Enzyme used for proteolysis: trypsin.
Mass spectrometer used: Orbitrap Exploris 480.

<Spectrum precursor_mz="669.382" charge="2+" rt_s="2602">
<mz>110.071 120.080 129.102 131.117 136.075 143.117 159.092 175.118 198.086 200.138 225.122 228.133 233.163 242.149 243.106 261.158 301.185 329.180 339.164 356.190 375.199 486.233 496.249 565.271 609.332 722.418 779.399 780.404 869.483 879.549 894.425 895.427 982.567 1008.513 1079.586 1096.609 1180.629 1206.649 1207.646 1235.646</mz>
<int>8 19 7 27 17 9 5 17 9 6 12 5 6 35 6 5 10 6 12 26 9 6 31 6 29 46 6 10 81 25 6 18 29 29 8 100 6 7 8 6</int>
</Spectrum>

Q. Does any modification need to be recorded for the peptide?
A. No, none to report.

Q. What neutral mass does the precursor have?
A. 1336.749 Da, found by subtracting 1.00728 from the m/z and multiplying the difference by 2.

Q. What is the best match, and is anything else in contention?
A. LQNLFLIGYTR, very strong, 99%

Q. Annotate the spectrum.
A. 120.080 (F immonium), 136.075 (Y immonium), 175.118 (y1), 200.138 (int NL-CO), 225.122 (b2-NH3), 228.133 (int NL), 233.163 (int LF-CO), 242.149 (b2), 243.106 (int QN), 261.158 (int LF), 339.164 (b3-NH3), 356.190 (b3), 375.199 (int NLF), 496.249 (y4), 609.332 (y5), 722.418 (y6), 869.483 (y7), 982.567 (y8), 1079.586 (y9-NH3), 1096.609 (y9), 1206.649 (y10-H2O), 1207.646 (y10-NH3)

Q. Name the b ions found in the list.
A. b2 and b3.

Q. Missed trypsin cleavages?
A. No missed sites.

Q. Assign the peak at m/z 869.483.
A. You are looking at y7 at m/z 869.483, which corresponds to the last 7 residues (FLIGYTR), charge 1+.

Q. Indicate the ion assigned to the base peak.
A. The peak at m/z 1096.609 belongs to y9, i.e. the last 9 residues (NLFLIGYTR), charge 1+.